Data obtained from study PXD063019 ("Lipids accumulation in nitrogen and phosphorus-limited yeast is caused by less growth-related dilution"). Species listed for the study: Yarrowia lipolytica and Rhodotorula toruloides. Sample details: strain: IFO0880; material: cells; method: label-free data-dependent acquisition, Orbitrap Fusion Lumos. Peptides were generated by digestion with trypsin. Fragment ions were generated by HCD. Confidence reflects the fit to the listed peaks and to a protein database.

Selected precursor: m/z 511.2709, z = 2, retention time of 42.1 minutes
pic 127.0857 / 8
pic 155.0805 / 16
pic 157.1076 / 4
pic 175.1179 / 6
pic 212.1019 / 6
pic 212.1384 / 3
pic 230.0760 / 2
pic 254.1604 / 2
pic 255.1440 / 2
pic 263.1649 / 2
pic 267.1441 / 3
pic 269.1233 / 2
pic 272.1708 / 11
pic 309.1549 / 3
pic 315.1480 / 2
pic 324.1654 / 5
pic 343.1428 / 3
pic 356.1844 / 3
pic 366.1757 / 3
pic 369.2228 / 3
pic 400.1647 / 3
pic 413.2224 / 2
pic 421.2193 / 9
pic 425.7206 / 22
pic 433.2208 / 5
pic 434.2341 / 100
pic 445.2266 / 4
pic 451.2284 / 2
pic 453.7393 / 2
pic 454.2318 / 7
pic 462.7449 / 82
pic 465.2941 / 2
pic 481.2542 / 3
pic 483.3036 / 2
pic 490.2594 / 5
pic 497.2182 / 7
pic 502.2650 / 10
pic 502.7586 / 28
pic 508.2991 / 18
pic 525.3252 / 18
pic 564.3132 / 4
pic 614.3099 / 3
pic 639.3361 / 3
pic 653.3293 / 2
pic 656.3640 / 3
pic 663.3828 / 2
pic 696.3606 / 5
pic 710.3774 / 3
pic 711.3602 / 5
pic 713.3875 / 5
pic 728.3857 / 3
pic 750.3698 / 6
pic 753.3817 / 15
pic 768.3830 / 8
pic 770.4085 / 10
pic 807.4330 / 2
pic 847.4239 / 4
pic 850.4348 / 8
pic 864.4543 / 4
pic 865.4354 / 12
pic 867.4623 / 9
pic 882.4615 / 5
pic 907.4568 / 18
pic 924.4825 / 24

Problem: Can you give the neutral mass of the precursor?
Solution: That works out to 1020.527 Da: (m/z − 1.00728) × 2.

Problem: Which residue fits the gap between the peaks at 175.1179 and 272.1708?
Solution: Observed 97.0529, residue mass 97.0528, matched to proline (P).

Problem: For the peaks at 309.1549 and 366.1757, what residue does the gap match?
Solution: That is a gap of 57.0208, so it matches glycine (G) (residue mass 57.0215).

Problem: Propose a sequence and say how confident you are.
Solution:
1) PGPGGMPRPR | high

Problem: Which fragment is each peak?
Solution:
127.09 a2
155.08 b2
157.11 y1-H2O
175.12 y1
212.10 internal GPG
254.16 y2-H2O
255.14 y2-NH3
269.12 internal GPGG
272.17 y2
309.15 b4
343.14 internal PGGM
366.18 b5
425.72 y8-NH3(2+)
434.23 y8(2+)
454.23 y9-NH3(2+)
462.74 y9(2+)
497.22 b6
502.27 precursor-H2O(2+)
502.76 precursor-NH3(2+)
508.30 y4-NH3
525.33 y4
639.34 y5-NH3
656.36 y5
696.36 y6-NH3
713.39 y6
750.37 b8
753.38 y7-NH3
770.41 y7
847.42 b9
850.43 y8-NH3
867.46 y8
907.46 y9-NH3
924.48 y9

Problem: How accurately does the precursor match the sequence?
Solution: By calculation the m/z is 511.2716, which means an error of -1.4 ppm.

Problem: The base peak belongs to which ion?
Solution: m/z 434.2341 = y8(2+); the last 8 residues (PGGMPRPR), charge 2+.

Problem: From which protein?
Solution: Polyadenylate-binding protein (Rt10032_c11g4645, A0A511KJR3, Rhodotorula toruloides), residues 496 to 505 (other genes whose proteins hold it: 2).